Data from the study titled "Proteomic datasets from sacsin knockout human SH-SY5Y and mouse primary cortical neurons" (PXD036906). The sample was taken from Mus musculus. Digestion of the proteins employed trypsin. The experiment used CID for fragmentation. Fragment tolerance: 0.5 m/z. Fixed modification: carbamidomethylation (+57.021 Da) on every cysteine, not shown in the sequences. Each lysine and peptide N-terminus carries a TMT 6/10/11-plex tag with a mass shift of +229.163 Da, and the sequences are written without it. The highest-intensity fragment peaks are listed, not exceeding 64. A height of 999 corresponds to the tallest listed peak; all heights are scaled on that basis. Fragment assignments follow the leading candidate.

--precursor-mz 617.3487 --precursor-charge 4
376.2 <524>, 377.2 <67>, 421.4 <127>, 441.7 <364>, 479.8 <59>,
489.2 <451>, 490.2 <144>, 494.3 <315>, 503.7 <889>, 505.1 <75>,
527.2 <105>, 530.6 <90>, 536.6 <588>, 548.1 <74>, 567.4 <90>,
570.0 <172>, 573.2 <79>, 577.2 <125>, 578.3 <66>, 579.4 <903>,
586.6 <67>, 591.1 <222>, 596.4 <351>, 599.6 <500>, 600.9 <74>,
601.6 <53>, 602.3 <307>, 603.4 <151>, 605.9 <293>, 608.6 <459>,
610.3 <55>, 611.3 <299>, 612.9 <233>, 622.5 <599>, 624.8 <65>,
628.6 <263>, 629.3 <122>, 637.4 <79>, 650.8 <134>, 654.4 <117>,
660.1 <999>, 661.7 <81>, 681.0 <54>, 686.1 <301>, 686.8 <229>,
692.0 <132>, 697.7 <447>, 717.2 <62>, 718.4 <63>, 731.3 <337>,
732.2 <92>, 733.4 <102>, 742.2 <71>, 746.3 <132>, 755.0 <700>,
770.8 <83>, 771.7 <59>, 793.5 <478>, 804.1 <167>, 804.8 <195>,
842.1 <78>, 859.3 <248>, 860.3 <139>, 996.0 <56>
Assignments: 376.2 [y1] | 377.2 [y1+i] | 479.8 [y6^2] | 489.2 [y2] | 490.2 [y2+i] | 503.7 [b11^3] | 536.6 [b12^3] | 579.4 [b13^3] | 602.3 [y3] | 603.4 [y3+i] | 605.9 [y8^2] | 610.3 [b3-H2O] | 611.3 [b3-NH3] | 612.9 [parent-H2O^4] | 622.5 [b14^3] | 629.3 [b9^2] | 660.1 [b15^3] | 686.1 [b10^2] | 697.7 [b16^3] | 731.3 [y4] | 732.2 [y4+i] | 742.2 [y11^2] | 755.0 [b11^2] | 804.8 [b12^2] | 859.3 [y5 or b13-H2O^2]
Assignment: RLEQNLSGEDHVQELLK (99%)
Modifications: only the fixed ones
Chemical formula: C101[13C]8H182N28[15N]2O34
Mass error: +0.5 ppm
Share of listed intensity explained: 60%
Protein's organism: Mus musculus
Order taken from the database: R1-L6, S7-E9